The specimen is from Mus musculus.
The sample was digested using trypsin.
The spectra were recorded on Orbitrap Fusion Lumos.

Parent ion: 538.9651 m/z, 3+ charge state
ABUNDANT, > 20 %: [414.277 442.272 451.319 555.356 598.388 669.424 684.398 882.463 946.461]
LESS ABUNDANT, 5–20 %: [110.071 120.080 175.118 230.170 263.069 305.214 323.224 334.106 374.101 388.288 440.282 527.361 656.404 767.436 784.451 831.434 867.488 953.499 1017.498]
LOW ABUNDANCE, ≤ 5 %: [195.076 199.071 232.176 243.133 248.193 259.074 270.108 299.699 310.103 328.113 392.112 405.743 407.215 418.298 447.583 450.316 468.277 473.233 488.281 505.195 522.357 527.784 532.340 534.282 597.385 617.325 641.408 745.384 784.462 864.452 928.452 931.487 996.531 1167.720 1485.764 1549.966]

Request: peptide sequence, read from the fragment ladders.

A precursor at m/z 538.9651 with charge 3+ means a neutral mass of 1613.873 Da.

We read the y series from the C-terminus, starting from water plus a proton (19.018):
y1 451.319: +432.301 = K(+304.21)
y2 598.388: +147.069 = F
y3 669.424: +71.036 = A
y4 784.451: +115.027 = D
y5 931.487: +147.036 = M(+15.99)
From the final y ion to the full peptide (MH+): 683.39 = residues not identified by this step

From a start of one proton (1.007), the b ions read from the N-terminal end:
b1 442.272: +441.265 = H with the terminal +304.21
b2 555.356: +113.084 = L/I
b3 684.398: +129.042 = E
b4 831.434: +147.036 = M(+15.99)
b5 946.461: +115.027 = D
b6 1017.498: +71.037 = A
Step from the final b ion to the whole peptide (MH+ - H2O): 579.37 = a gap that could be F + K(+304.21)

(tmtpro)-HLEM(ox)DAFK(tmtpro) is the matched peptide, and its calculated mass is 1613.873 Da. The mass differences alone cannot distinguish L from I.

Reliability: high
What each peak is:
110.071	imm(H)
120.080	imm(F)
243.133	internal LE
263.069	internal M(ox)D
299.699	y2²⁺
305.214	cleaved tag
334.106	internal M(ox)DA
374.101	internal EM(ox)D-H2O
392.112	internal EM(ox)D
407.215	b4-H2O²⁺
414.277	a1
442.272	b1
451.319	y1
505.195	internal LEM(ox)D
527.361	a2
555.356	b2
598.388	y2
656.404	a3
669.424	y3
684.398	b3
767.436	b4-CH4SO
784.451	y4
831.434	b4
867.488	y5-CH4SO
882.463	b5-CH4SO
928.452	b5-H2O
931.487	y5
946.461	b5
953.499	b6-CH4SO
996.531	y6-CH4SO
1017.498	b6